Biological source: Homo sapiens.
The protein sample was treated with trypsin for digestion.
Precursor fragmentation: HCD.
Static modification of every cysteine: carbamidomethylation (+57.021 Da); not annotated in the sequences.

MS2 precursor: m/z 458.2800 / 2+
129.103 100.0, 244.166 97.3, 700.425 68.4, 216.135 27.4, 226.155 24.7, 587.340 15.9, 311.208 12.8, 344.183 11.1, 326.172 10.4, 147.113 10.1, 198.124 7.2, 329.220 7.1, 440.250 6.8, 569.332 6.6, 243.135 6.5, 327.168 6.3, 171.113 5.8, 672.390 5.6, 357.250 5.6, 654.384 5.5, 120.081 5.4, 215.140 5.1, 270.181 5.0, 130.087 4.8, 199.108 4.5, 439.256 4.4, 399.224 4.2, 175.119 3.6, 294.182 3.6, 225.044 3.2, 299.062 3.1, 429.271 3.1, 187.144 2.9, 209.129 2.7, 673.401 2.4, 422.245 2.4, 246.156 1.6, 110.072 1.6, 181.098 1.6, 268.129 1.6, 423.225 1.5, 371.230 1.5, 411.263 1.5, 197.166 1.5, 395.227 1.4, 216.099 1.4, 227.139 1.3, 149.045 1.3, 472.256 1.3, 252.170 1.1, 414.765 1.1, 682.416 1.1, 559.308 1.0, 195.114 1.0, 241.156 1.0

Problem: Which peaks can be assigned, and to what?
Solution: 129.10 y1-H2O+; 130.09 y1-NH3+; 147.11 y1+; 187.14 int TL-CO; 198.12 b2-H2O+; 199.11 b2-NH3+; 215.14 int TL; 216.14 b2+; 226.16 y2-H2O+; 227.14 y2-NH3+; 243.14 int LE; 244.17 y2+; 311.21 b3-H2O+; 326.17 int LET-H2O; 329.22 b3+; 344.18 int LET; 357.25 y3+; 371.23 int KLE; 414.77 y7++; 440.25 b4-H2O+; 559.31 b5+; 569.33 y5-H2O+; 587.34 y5+; 654.38 b6-H2O+; 672.39 b6+; 682.42 y6-H2O+; 700.43 y6+

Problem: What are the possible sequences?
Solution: SKLETLPK (prob. 99%)

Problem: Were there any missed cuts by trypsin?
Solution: Yes: after K2 (1 in all).